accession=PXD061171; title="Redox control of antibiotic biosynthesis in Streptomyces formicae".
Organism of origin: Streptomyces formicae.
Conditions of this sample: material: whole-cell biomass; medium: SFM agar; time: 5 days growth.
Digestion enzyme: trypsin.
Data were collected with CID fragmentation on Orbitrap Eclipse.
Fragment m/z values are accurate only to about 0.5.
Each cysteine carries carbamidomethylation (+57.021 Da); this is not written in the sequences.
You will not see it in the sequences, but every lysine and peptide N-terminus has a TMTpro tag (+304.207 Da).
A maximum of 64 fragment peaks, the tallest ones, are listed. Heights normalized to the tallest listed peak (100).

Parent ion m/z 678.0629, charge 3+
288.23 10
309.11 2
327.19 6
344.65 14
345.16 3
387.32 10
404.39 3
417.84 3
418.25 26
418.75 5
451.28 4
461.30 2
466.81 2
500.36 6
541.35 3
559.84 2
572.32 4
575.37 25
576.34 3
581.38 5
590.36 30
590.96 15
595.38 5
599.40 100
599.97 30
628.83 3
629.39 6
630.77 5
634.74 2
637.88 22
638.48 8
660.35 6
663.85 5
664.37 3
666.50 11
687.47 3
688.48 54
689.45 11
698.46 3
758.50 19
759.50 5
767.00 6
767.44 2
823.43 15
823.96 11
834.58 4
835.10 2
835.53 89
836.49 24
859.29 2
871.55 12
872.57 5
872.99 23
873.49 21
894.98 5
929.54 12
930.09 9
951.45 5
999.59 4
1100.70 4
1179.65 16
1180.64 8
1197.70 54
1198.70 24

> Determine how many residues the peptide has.
Number of residues: 15.

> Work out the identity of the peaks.
y10++ 599.40; b5 835.53; b4 688.48; y10 1197.70; y10-H2O++ 590.36; b5++ 418.25; b3 575.37; y10 13C 1198.70; b5 13C 836.49; b13++ 872.99; b9++ 637.88; y6 758.50; b12++ 823.43; b14++ 929.54; y7 871.55; b4 13C 689.45; y3 387.32; y2 288.23; b11++ 767.00; y5 629.39; b8++ 581.38; y6 13C 759.50; y7 13C 872.57; y9 1100.70; y8 999.59; b8-H2O++ 572.32; b3 13C 576.34; b2 461.30

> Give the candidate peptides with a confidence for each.
#1 GVNLFPTQIEEIVLR, probability 0.99

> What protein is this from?
Phenylacetate-coenzyme A ligase (paaF, A0ABY3WY52), residues 333 to 347 (shared; other genes: 1).

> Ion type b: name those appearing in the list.
b2, b3, b4, b5, b8, b9, b11, b12, b13 and b14.

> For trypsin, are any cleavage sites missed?
No site was missed.